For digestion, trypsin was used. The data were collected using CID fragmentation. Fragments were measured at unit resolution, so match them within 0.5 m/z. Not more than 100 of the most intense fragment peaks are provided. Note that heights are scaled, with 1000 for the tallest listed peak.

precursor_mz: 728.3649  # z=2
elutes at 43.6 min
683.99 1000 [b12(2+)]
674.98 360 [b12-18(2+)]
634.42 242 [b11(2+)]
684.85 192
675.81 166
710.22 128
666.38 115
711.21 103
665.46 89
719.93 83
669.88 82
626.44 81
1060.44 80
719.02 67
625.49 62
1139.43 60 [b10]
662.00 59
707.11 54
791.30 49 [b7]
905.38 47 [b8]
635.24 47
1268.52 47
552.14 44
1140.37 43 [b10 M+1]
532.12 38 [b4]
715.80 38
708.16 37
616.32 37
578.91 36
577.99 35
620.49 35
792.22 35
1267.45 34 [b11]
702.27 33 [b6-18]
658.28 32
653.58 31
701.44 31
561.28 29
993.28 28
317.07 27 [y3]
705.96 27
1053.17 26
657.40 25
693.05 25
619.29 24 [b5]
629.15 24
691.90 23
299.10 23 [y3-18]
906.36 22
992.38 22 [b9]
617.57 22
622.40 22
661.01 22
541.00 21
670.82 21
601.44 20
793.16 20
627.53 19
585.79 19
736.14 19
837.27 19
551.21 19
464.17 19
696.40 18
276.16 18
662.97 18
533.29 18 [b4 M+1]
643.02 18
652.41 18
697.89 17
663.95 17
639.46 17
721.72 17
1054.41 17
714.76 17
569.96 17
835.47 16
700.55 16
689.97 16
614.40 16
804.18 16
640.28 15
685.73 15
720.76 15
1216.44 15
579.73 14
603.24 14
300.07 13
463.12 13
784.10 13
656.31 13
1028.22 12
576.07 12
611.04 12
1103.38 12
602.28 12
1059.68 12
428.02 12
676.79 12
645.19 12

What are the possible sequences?
#1 RFVESTANSFQVA | 99%

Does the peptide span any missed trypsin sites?
The number of missed sites is 1: after R1.

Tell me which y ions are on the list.
y3.